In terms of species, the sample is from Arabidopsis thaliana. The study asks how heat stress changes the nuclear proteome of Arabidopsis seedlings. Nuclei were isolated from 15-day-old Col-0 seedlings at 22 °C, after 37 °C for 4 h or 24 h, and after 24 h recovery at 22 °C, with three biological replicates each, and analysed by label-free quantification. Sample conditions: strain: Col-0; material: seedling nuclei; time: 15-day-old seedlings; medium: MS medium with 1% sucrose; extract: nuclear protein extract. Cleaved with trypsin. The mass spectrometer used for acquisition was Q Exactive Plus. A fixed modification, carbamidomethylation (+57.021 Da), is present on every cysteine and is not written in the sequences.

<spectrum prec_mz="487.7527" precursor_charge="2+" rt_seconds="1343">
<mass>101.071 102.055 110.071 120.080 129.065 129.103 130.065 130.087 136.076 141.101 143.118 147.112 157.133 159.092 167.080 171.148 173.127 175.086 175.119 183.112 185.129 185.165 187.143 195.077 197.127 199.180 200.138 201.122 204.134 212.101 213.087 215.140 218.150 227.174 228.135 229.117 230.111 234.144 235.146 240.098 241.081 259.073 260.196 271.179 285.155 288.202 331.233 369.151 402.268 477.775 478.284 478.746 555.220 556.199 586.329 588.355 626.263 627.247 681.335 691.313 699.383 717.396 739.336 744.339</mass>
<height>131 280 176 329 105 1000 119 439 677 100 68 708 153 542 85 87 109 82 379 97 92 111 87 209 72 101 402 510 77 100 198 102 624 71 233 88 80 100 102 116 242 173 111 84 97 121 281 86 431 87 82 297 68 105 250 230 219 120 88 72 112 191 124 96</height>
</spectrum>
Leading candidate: QEEWALAK
Match confidence: almost certain
Modifications: none
Intensity explained: 58%
Bonds covered: 6 of 7
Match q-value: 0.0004
Neutral mass: 973.491 Da
Order not shown by the fragments: Q1-E2
Annotation:
| m/z | ion |
|---|---|
| 147.112 | y(1) +K |
| 218.150 | y(2) +A |
| 331.233 | y(3) +L |
| 402.268 | y(4) +A |
| 588.355 | y(5) +W |
| 717.396 | y(6) +E |
| 129.103 | y(1)-H2O |
| 130.087 | y(1)-NH3 |
| 200.138 | y(2)-H2O |
| 201.122 | y(2)-NH3 |
| 699.383 | y(6)-H2O |
| 240.098 | b(2)-H2O |
| 241.081 | b(2)-NH3 |
| 555.220 | b(4)-H2O |
| 556.199 | b(4)-NH3 |
| 626.263 | b(5)-H2O |
| 627.247 | b(5)-NH3 |
| 739.336 | b(6)-H2O |
| 101.071 | a(1) |
| 230.111 | a(2) |
| 478.746 | prec-H2O^2 |
| 157.133 | int. AL-CO |
| 185.129 | int. AL |
| 102.055 | Imm-E |
| 159.092 | Imm-W |